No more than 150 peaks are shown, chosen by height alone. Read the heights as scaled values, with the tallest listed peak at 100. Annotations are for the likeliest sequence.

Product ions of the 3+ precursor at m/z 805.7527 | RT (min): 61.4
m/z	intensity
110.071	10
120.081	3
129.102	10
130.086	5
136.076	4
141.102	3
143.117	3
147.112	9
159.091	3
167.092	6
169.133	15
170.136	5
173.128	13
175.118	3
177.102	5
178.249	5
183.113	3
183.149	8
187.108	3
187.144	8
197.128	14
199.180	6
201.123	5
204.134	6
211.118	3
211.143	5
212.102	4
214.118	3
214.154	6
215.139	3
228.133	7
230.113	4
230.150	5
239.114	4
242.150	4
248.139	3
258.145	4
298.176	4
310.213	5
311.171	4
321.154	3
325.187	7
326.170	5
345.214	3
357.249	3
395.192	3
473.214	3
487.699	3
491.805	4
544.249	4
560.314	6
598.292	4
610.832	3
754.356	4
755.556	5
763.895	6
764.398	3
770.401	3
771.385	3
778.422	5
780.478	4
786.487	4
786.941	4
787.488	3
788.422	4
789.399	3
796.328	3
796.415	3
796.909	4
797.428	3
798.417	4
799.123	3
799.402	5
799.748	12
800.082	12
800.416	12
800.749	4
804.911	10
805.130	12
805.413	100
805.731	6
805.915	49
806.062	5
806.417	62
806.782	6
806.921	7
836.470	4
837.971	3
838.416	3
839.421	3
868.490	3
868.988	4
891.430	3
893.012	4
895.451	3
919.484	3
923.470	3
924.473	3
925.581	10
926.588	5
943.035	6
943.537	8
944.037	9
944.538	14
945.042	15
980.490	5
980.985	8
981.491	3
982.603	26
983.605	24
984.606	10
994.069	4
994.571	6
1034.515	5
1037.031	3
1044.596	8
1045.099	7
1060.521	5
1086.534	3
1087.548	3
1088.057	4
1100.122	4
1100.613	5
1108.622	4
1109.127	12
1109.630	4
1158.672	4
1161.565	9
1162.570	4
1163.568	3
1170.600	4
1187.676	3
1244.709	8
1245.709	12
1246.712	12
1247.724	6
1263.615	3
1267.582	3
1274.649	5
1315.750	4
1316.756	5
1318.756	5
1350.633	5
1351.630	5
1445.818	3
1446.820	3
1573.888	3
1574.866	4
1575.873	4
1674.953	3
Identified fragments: 175.118 y1 +R | 598.292 y4 +PYY | 1060.521 y7 +K[Carbamidomethyl]NY | 1161.565 y8 +T | 1274.649 y9 +I | 838.416 y12^2 +YTH | 923.470 y14^2 +GI | 980.490 y15^2 +N | 1037.031 y16^2 +L | 1087.548 y17^2 +T | 242.150 b2 +QL | 321.154 y2-17 | 325.187 b3-18 | 326.170 b3-17 | 214.154 a2 | 799.748 precursor-18^3 | 110.071 immonium H | 136.076 immonium Y | 800.082 precursor-18^3 iso1 | 800.416 precursor-18^3 iso2 | 800.749 precursor-18^3 iso3 | 980.985 y15^2 iso1 | 981.491 y15^2 iso2 | 1088.057 y17^2 iso1 | 1162.570 y8 iso1 | 1163.568 y8 iso2
Rank 1: QLTLNGIYTHITK[Carbamidomethyl]NYPYYR
Estimated probability: 70%
Measured neutral mass: 2414.236 Da

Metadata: The analysed material came from Homo sapiens. The sample: material: immunoprecipitated FOXK2 protein; extract: FOXK2 immunoprecipitation, S-Trap digest. Digestion of the proteins employed trypsin. Spectra were recorded on Orbitrap Fusion Lumos using HCD fragmentation.